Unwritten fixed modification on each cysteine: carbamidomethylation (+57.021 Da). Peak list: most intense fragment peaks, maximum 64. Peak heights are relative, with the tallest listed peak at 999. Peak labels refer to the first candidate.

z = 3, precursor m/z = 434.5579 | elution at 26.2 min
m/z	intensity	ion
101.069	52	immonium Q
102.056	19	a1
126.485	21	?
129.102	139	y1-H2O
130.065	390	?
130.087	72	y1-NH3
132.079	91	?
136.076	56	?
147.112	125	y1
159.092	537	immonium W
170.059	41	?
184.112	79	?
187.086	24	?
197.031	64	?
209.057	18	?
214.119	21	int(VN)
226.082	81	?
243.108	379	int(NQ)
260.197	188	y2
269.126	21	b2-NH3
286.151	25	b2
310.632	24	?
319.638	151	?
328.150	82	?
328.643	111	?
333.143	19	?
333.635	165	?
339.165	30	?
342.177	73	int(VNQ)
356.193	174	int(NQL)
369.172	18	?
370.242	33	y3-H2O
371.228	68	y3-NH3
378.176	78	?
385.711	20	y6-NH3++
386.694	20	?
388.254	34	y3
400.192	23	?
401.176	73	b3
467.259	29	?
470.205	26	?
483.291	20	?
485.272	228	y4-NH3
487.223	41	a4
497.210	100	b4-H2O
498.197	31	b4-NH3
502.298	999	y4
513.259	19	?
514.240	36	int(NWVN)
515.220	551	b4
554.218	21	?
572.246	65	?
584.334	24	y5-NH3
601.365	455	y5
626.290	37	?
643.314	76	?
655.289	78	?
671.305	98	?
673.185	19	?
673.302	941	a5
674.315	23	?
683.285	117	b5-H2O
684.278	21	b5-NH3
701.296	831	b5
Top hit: ERDNWVNQLK
Confidence: 99%
Next best: none found
Modifications: none; Matched intensity: 75%; Cleavages seen: 8 of 9; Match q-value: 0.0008; Protein: PH domain-containing protein (SMACR_00211, A0A8S9A1B3); Protein's organism: Sordaria macrospora; Observed mass: 1300.652 Da; Stretches of unproven order: E1-R2

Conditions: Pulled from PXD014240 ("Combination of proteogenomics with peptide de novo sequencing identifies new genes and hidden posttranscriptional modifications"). Organism of origin: Sordaria macrospora. Conditions of this sample: strain: R19027 (wild type); genotype: wild type; genome: PRJNA391581; material: mycelium; time: 7 days; medium: BMM liquid medium; method: trypsin digestion, pH 8. Proteolysis was carried out with trypsin.